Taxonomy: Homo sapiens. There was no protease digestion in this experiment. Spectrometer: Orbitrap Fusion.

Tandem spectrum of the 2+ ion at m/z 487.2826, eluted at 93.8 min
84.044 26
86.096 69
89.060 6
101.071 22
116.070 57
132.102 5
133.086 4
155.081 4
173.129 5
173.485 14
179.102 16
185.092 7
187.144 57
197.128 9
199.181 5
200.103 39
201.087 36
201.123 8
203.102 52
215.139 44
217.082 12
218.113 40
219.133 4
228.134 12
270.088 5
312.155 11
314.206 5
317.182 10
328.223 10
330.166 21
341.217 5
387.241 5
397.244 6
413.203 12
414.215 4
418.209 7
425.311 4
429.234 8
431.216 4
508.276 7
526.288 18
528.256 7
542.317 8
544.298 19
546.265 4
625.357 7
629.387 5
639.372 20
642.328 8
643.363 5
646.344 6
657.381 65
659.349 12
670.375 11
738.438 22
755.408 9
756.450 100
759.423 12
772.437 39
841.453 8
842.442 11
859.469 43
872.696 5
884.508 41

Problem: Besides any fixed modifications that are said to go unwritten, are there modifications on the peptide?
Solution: Negative.

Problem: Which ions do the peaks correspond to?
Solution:
b7 756.450
imm(L/I) 86.096
b6 657.381
a2 187.144
b2 215.139
b8 884.508
y2 218.113
y2-18 200.103
y2-17 201.087
imm(E-18) 84.044
imm(Q) 101.071
b7-18 738.438
internal-ISE 330.166
b6-18 639.372
b5 544.298
b5-18 526.288
y7 759.423
internal-VQ 228.134
internal-SE 217.082
internal-ISE-18 312.155
y3 317.182
b3 328.223
b2-18 197.128
internal-IS 201.123
internal-SELV 429.234
y6 646.344
b4-18 397.244
a6 629.387
internal-LVQ 341.217
internal-LIS 314.206
internal-IS-28 173.129

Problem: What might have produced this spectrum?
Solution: {"TLISELVQA": "99%"}

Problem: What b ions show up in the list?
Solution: b2, b3, b5, b6, b7 and b8.